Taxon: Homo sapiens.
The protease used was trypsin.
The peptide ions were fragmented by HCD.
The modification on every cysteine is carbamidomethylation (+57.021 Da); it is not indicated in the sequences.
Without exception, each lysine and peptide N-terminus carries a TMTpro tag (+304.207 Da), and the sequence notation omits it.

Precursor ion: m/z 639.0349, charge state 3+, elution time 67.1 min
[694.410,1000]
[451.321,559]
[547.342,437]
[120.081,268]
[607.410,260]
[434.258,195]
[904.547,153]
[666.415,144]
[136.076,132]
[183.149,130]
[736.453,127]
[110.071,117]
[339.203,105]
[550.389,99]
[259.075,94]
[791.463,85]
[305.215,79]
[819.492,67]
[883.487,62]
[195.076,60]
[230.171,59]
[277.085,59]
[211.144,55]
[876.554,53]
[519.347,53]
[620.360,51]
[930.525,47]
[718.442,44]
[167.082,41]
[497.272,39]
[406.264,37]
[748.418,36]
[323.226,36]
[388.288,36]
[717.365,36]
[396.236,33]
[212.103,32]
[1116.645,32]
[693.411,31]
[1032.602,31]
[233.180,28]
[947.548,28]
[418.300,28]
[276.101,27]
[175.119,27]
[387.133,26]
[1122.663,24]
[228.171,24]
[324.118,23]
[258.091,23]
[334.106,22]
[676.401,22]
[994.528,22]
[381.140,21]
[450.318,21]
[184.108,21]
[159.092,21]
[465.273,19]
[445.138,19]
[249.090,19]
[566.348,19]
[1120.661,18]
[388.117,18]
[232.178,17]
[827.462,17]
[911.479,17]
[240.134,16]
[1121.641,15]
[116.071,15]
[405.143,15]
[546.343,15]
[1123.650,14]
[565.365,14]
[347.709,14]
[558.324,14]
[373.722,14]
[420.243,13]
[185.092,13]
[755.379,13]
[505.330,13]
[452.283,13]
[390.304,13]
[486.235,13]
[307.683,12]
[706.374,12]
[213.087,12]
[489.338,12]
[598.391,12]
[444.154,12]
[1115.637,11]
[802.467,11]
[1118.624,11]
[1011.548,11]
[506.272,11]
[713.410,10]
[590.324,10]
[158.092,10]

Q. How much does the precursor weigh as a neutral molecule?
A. Applying (m/z − 1.00728) × 3 yields 1914.083 Da.

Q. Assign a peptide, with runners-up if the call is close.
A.
  ELFPIQM[+15.9949]EGVK | almost certain, 99%

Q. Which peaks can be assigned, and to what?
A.
120.08 Imm-F
183.15 internal PI-CO
211.14 internal PI
249.09 internal M[+15.9949]E-CO
259.08 internal M[+15.9949]E-H2O
276.10 internal QM[+15.9949]
277.09 internal M[+15.9949]E
305.22 whole tag
334.11 internal M[+15.9949]EG
339.20 internal PIQ
387.13 internal QM[+15.9949]E-H2O
405.14 internal QM[+15.9949]E
406.26 a1
434.26 b1
451.32 y1
486.24 internal PIQM[+15.9949]
497.27 y6-H2O++
506.27 y6++
519.35 a2
547.34 b2
550.39 y2
607.41 y3
666.42 a3
676.40 b3-H2O
694.41 b3
718.44 y4-H2O
736.45 y4
791.46 b4
819.49 y5-CH4SO
876.55 a5
883.49 y5
904.55 b5
947.55 y6-CH4SO
994.53 y6-NH3
1011.55 y6
1032.60 b6
1115.64 b7-CH4SO

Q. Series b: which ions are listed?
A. b1, b2, b3, b4, b5 and b6.